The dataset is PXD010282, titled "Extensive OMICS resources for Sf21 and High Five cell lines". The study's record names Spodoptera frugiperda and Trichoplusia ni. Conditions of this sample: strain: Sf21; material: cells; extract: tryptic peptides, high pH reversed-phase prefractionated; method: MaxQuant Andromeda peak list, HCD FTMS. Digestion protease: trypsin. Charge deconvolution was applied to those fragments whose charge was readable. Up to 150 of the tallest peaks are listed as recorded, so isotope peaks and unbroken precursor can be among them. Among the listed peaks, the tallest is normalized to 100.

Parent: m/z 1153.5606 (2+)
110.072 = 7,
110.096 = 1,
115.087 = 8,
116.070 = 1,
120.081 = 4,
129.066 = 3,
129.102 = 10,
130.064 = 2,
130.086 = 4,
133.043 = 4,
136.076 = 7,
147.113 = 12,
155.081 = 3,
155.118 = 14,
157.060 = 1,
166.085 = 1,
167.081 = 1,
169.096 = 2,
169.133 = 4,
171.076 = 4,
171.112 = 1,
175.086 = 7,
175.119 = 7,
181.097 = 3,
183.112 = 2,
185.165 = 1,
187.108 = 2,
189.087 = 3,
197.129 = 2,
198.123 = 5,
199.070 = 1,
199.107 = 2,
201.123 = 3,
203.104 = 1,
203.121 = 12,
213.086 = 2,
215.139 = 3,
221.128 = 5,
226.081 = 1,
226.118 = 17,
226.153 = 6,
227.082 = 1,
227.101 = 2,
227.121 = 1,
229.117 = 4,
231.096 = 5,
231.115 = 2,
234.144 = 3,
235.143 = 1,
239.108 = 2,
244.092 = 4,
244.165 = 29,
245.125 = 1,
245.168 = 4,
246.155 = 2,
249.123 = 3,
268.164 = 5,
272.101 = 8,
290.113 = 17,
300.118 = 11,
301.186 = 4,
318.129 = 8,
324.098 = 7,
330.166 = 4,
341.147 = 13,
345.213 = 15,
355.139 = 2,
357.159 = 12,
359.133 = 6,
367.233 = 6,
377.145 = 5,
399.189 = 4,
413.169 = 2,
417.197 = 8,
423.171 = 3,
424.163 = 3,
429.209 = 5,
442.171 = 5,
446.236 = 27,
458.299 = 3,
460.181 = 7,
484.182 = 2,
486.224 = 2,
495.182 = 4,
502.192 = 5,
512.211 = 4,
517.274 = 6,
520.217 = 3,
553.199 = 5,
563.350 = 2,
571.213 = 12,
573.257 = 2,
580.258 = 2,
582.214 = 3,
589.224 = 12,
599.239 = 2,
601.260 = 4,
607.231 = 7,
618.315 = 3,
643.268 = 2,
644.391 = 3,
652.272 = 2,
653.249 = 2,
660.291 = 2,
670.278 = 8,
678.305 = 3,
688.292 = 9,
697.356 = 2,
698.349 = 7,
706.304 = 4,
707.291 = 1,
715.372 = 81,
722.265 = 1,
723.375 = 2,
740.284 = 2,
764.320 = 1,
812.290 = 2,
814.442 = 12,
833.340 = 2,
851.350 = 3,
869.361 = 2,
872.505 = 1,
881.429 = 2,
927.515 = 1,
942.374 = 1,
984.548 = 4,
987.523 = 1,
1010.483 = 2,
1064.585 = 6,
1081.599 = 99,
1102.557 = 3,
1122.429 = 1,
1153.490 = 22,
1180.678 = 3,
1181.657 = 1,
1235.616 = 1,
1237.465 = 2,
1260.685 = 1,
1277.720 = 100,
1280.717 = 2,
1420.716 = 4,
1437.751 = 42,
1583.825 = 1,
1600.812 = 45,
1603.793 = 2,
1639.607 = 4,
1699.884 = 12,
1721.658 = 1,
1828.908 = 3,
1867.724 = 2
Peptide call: SW[Oxidation]STEVYC[Carbamidomethyl]PVPGLVPTAPSSR
Posterior probability: 75%
Explained peaks:
| m/z | ion |
|---|---|
| 175.12 | y1+ |
| 446.24 | y4+ |
| 517.27 | y5+ |
| 618.32 | y6+ |
| 715.37 | y7+ |
| 814.44 | y8+ |
| 984.55 | y10+ |
| 1081.60 | y11+ |
| 1180.68 | y12+ |
| 1277.72 | y13+ |
| 1437.75 | y14+ |
| 1600.81 | y15+ |
| 1699.88 | y16+ |
| 1828.91 | y17+ |
| 290.11 | b2+ |
| 377.15 | b3+ |
| 607.23 | b5+ |
| 706.30 | b6+ |
| 869.36 | b7+ |
| 245.13 | y2-NH3+ |
| 429.21 | y4-NH3+ |
| 697.36 | y7-H2O+ |
| 698.35 | y7-NH3+ |
| 1260.69 | y13-NH3+ |
| 1420.72 | y14-NH3+ |
| 272.10 | b2-H2O+ |
| 359.13 | b3-H2O+ |
| 460.18 | b4-H2O+ |
| 589.22 | b5-H2O+ |
| 688.29 | b6-H2O+ |
| 851.35 | b7-H2O+ |
| 678.31 | a6+ |
| 155.08 | int. PG |
| 169.10 | int. AP |
| 169.13 | int. PV-CO |
| 171.08 | int. ST-H2O |
| 171.11 | int. GL |
| 181.10 | int. PT-H2O |
| 189.09 | int. ST |
| 197.13 | int. PV |
| 199.11 | int. PT |
| 201.12 | int. EV-CO |
| 203.10 | int. TE-CO |
| 213.09 | int. TE-H2O |
| 229.12 | int. EV |
| 231.10 | int. TE |
| 268.16 | int. PGL |
| 300.12 | int. STE-H2O |
| 318.13 | int. STE |
| 324.10 | int. YC[Carbamidomethyl] |
| 330.17 | int. TEV |
| 357.16 | int. C[Carbamidomethyl]PV |
| 367.23 | int. VPGL |
| 417.20 | int. STEV |
| 423.17 | int. VYC[Carbamidomethyl] |
| 133.04 | Imm-C(cam) |
| 136.08 | Imm-Y |